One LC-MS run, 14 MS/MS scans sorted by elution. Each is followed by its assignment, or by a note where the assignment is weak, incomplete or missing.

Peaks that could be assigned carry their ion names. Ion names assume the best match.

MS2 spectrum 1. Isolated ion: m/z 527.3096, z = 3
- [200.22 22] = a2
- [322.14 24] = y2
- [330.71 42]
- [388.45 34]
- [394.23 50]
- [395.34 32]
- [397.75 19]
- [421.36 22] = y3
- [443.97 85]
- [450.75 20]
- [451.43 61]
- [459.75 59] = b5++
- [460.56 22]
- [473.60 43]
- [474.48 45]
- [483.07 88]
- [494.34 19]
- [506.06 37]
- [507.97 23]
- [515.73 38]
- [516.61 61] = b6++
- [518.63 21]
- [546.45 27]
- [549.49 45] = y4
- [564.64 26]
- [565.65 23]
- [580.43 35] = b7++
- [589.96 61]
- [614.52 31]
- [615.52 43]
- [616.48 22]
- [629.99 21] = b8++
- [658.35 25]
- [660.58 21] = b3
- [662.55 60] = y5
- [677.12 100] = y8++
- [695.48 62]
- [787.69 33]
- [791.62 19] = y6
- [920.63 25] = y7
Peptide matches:
1. NLK(tmtpro)EELQVFR [99%]
Formula: C65[13C]7H119N17[15N]2O20 | Matched intensity: 33% | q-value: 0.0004 | Order not fixed by the main ion series: N1-L2, F9-R10

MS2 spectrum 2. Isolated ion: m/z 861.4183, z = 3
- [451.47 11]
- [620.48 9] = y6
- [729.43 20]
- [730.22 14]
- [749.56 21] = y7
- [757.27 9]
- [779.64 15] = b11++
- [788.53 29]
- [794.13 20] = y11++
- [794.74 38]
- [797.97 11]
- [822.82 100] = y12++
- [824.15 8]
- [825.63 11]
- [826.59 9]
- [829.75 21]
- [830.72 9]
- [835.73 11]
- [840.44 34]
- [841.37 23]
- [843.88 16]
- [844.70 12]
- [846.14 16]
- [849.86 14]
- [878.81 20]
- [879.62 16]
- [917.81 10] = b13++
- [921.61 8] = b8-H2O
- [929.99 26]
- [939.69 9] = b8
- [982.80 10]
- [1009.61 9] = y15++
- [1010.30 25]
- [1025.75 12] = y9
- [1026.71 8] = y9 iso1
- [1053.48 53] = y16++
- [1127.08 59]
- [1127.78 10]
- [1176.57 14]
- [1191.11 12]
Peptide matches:
1. TTQFSC(cam)TLGEK(tmtpro)FEETTADGR [99%]
Formula: C103[13C]7H173N27[15N]2O40S | Matched intensity: 35% | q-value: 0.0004 | Order not fixed by the main ion series: T1-F4, C6-L8, E10-K11, F12-E13, T15-R20

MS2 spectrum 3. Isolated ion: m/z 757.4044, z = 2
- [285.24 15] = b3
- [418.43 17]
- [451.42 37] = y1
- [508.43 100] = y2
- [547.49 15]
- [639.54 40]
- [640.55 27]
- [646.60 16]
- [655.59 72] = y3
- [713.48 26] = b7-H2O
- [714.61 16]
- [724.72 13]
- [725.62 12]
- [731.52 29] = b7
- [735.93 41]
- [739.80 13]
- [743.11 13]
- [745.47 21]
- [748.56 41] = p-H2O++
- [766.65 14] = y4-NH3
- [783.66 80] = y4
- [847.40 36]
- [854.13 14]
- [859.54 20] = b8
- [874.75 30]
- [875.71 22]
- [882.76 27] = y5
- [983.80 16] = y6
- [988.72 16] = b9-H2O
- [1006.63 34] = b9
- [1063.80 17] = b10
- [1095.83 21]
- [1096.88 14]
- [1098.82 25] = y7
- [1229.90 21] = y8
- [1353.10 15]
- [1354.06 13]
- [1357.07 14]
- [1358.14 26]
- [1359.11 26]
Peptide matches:
1. NGIMDTVQFGK(tmtpro) [99%]
Formula: C60[13C]7H109N15[15N]2O20S | Matched intensity: 55% | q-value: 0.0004 | Order not fixed by the main ion series: N1-I3

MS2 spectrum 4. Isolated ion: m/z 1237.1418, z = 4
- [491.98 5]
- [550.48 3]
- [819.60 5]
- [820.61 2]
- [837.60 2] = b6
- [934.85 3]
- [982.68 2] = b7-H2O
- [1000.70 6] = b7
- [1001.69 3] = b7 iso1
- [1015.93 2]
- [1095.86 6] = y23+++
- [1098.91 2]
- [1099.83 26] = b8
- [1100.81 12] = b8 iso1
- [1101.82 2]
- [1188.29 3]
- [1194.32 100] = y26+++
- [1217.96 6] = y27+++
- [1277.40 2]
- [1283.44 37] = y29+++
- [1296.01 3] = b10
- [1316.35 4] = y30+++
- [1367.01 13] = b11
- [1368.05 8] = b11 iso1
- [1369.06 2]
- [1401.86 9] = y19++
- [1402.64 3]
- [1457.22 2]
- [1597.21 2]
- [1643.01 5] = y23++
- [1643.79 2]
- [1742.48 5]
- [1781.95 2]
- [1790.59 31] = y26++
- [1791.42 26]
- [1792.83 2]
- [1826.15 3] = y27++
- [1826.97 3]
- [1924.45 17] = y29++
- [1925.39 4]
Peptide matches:
1. (tmtpro)-GSESATYVPVAPPTPAWQPEIK(tmtpro)PEPAWHDQ(deam)DETSSVK(tmtpro) [65%]

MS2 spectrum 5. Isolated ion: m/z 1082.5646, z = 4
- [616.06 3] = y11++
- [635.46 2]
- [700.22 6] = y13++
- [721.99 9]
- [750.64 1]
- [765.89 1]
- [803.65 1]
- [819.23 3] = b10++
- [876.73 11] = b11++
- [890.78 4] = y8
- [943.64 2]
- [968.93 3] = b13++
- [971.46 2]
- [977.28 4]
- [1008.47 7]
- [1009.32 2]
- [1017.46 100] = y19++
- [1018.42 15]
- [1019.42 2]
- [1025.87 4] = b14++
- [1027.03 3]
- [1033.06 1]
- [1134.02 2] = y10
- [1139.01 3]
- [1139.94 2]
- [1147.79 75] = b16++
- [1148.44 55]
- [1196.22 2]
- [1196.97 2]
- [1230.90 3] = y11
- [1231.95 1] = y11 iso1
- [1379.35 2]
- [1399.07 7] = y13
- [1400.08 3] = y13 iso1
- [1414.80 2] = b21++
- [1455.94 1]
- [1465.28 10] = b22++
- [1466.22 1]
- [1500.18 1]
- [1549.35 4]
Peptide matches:
1. (tmtpro)-GTAAENK(tmtpro)ENLDPSNLMPPPN(deam)QTPAPDQPFALSTVR [35%]
2. (tmtpro)-GTAAENK(tmtpro)ENLDPSNLMPPPNQ(deam)TPAPDQPFALSTVR [20%]
3. (tmtpro)-GTAAENK(tmtpro)EN(deam)LDPSNLMPPPNQTPAPDQPFALSTVR [10%]
4. (tmtpro)-GTAAEN(deam)K(tmtpro)ENLDPSNLMPPPNQTPAPDQPFALSTVR [10%]

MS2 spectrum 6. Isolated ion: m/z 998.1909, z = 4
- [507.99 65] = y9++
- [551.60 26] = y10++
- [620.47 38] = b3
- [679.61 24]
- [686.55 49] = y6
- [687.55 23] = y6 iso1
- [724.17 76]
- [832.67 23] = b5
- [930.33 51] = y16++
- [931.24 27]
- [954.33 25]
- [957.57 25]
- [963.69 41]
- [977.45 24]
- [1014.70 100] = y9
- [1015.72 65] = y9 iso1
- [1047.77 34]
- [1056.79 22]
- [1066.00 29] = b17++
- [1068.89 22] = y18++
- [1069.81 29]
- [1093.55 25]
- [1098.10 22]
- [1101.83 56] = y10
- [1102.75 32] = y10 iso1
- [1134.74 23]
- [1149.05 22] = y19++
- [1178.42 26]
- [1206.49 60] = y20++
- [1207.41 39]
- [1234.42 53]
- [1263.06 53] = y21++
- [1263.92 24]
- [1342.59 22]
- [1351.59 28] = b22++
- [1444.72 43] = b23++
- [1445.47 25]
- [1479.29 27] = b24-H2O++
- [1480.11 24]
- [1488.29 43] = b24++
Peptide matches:
1. (tmtpro)-NNSPDGNTDSSALDC(cam)YN(deam)PMTNQWSPC(cam)APMSVPR isolated at M+1 [45%]
2. (tmtpro)-NNSPDGNTDSSALDC(cam)YNPMTN(deam)QWSPC(cam)APMSVPR isolated at M+1 [30%]
3. (tmtpro)-NNSPDGNTDSSALDC(cam)YNPMTNQ(deam)WSPC(cam)APMSVPR isolated at M+1 [5%]

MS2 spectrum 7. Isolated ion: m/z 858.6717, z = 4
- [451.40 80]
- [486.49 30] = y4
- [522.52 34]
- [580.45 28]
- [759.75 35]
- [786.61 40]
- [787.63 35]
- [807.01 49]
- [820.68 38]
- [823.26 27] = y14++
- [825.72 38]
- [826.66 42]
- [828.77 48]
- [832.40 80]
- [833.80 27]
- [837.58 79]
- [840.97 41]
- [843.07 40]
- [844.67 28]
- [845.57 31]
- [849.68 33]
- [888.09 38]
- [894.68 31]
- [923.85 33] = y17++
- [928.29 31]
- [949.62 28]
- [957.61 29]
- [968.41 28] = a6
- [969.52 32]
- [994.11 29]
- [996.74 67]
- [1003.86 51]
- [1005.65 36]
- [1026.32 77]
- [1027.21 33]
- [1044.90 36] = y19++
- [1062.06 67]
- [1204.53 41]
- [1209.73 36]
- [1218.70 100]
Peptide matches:
1. (tmtpro)-YAC(cam)SPLPSYLEGSGC(cam)VIAEEQNSQTPLR isolated at M+1 [50%]

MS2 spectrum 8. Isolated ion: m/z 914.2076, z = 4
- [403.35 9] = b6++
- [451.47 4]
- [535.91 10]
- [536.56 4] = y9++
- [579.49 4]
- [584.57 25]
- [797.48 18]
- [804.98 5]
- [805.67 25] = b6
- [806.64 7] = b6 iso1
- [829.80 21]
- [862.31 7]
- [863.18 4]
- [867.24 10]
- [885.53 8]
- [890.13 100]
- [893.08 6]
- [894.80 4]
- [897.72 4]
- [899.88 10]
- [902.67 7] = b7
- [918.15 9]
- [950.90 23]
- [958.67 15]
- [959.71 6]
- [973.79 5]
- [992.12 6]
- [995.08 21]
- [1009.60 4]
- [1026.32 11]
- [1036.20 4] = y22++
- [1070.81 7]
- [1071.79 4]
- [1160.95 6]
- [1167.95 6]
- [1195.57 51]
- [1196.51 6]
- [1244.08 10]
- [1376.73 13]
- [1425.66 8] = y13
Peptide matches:
1. (tmtpro)-AAATADPGAGNPQPGDSSGGGAGGGLPSPGEQELSRR isolated at M+3 [45%]

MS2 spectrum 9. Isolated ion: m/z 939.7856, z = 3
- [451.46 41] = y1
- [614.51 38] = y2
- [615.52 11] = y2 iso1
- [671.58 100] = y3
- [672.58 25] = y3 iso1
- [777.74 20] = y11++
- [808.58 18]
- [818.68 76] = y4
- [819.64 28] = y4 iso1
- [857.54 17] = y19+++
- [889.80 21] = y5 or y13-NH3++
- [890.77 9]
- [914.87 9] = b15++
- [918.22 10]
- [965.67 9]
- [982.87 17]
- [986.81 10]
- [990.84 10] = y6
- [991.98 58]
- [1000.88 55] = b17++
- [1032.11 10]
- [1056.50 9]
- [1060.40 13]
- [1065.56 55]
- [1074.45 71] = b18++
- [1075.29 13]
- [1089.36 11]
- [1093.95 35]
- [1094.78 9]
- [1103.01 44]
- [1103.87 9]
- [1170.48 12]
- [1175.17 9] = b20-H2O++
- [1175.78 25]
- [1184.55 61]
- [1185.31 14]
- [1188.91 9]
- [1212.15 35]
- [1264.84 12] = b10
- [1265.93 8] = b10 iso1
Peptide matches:
1. TFFPEYTHQLFGDDETAFGYK(tmtpro) [90%]
Formula: C127[13C]7H182N26[15N]2O39 | Matched intensity: 53% | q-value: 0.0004 | Order not fixed by the main ion series: T1-F2, F3-L10, F11-E15, T16-A17

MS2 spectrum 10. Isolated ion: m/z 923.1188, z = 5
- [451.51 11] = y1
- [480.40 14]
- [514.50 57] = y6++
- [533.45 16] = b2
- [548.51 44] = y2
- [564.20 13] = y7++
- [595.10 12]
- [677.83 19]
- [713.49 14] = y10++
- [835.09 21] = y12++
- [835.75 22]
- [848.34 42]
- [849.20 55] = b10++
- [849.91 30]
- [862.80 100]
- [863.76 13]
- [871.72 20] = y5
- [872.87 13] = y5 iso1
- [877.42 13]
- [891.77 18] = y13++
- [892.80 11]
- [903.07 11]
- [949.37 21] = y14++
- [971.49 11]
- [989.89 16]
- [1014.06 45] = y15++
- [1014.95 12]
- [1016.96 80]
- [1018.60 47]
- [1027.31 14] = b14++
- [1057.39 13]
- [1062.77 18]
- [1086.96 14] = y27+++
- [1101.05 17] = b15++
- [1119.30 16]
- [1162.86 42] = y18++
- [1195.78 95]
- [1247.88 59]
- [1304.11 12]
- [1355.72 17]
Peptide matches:
1. (tmtpro)-EVPPPPK(tmtpro)ETLPDSGFSANIEDINEADLVRPLLPK(tmtpro) isolated at M+1 [90%]
Formula: C190[13C]21H340N44[15N]6O63 | Matched intensity: 39% | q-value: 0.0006 | Order not fixed by the main ion series: E1-V2, P3-K7, E8-L10, P11-G14, A17-I19, N23-E24, A25-L27, P30-L32

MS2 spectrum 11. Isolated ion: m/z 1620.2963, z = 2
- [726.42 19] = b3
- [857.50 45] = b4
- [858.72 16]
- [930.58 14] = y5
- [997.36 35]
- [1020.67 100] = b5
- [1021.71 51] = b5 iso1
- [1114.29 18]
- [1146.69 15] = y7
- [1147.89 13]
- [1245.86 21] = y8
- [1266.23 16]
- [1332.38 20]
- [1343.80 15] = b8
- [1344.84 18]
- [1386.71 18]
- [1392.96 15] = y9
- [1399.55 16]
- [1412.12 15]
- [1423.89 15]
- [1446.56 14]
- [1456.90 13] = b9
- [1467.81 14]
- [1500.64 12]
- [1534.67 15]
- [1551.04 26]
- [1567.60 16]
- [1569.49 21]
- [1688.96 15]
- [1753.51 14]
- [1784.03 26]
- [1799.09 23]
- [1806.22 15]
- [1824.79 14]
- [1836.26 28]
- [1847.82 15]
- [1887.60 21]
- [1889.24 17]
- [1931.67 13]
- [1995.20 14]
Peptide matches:
1. (tmtpro)-YEEMYPPEIGDFAFVTDNTYTK(tmtpro) isolated at M+1 [90%]
Formula: C137[13C]14H218N26[15N]4O46S | Matched intensity: 37% | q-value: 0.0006 | Order not fixed by the main ion series: Y1-E3, P6-E8, G10-A13, T16-D17, N18-K22

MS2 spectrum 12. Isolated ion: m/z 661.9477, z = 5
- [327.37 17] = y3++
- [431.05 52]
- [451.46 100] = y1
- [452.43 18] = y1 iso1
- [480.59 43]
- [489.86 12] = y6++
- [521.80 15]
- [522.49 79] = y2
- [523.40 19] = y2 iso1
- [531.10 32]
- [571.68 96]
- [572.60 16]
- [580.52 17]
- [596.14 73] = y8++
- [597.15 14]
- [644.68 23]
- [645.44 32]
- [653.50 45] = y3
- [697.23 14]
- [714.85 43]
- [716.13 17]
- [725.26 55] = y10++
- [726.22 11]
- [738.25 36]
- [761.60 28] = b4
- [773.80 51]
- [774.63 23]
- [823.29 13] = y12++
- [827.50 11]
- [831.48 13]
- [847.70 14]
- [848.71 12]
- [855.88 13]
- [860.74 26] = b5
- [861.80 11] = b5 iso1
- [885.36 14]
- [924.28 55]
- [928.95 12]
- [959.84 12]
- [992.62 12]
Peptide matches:
1. (tmtpro)-VWGNVVTVEWADPVEEPDPEVMAK(tmtpro) isolated at M+1 [85%]
Formula: C138[13C]14H232N30[15N]4O45S | Matched intensity: 41% | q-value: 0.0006 | Order not fixed by the main ion series: V1-N4, V6-D12, P13-V14, P17-D18, P19-V21

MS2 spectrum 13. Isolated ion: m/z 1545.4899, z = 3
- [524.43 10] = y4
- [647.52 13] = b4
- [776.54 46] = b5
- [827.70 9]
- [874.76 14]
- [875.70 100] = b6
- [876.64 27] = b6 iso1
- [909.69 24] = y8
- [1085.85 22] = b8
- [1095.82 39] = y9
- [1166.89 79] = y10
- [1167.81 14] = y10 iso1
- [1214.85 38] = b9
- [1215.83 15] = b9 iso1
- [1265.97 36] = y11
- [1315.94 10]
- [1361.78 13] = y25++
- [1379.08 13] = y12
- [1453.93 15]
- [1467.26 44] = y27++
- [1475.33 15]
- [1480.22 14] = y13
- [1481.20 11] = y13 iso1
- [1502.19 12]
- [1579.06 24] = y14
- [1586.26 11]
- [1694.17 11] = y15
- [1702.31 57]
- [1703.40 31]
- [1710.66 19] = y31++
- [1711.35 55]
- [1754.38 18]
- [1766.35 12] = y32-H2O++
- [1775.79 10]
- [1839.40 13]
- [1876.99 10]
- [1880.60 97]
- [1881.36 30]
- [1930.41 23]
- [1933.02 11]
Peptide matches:
1. (tmtpro)-AAAEEVPIEPYNIPLSQAEVIQEGSDVTLVAWGTQVHVIR isolated at M+1 [75%]
2. (tmtpro)-AAAEEVPIEPYNIPLSQAEVIQ(deam)EGSDVTLVAWGTQVHVIR [5%]

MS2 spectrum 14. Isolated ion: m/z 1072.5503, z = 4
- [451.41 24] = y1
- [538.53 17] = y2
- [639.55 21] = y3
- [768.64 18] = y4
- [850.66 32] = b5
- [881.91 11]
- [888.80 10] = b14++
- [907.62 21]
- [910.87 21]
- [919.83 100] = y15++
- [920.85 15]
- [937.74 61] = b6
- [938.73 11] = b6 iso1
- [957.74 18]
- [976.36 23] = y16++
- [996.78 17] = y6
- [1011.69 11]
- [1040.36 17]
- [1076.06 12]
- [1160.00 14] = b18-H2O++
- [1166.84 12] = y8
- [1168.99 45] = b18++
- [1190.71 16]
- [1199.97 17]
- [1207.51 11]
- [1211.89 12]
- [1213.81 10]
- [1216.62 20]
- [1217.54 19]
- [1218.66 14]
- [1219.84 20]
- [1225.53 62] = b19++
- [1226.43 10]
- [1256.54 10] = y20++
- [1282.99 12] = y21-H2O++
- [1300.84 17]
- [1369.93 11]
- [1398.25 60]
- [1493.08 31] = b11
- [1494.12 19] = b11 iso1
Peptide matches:
1. (tmtpro)-VEGFLSPQQSDPDAM(ox)NLWIPSSSLAEGIDLETSK(tmtpro) isolated at M+1 [45%]
2. (tmtpro)-VEGFLSPQQSDPDAM(ox)N(deam)LWIPSSSLAEGIDLETSK(tmtpro) [25%]
3. (tmtpro)-VEGFLSPQQSDPDAMNLW(ox)IPSSSLAEGIDLETSK(tmtpro) isolated at M+1 [10%]

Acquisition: Biological source: Homo sapiens. The study maps protein targets of stereochemically defined, alkyne-tagged tryptoline acrylamide electrophiles (stereoprobes) in human cancer cells. It combines protein-directed and cysteine-directed activity-based protein profiling of compound-treated cells. Each run appears to combine several compound treatments in one multiplexed sample. Recorded for this sample: strain: Ramos; material: cells. Digested with trypsin. MS2 fragmentation method: CID. Low-resolution MS/MS; allow 0.5 m/z on fragment masses.